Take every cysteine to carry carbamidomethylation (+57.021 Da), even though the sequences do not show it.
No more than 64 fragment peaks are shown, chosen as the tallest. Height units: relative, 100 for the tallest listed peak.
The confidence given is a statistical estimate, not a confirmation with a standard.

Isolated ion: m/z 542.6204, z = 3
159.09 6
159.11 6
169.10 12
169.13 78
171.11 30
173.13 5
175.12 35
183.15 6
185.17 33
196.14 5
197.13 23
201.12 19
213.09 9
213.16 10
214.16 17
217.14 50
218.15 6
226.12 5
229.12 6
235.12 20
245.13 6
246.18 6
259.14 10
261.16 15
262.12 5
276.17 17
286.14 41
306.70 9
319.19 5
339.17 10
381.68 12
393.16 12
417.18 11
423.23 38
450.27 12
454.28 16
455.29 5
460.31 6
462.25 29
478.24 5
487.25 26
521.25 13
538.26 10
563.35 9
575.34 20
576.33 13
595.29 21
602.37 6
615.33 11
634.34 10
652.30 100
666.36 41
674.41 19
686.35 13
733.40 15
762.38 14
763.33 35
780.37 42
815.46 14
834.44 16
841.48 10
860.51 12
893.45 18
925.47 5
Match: VIKNFMIQGGDFTR
Estimated probability: 99%
Elemental formula: C73H116N20O20S
Mass error: -0.1 ppm
Share of listed intensity explained: 37%
Bonds covered: 10 of 13
Precursor neutral mass: 1624.839 Da
Fragment matches: 175.12 is y1; 276.17 is y2; 423.23 is y3; 538.26 is y4; 595.29 is y5; 652.30 is y6; 780.37 is y7; 893.45 is y8; 213.16 is b2; 602.37 is b5; 733.40 is b6; 259.14 is y2-NH3; 763.33 is y7-NH3; 381.68 is y7-H2O++; 185.17 is a2; 393.16 is int(NFM); 521.25 is int(KNFM)

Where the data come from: The proteins were cleaved with trypsin. Data acquired on Q Exactive.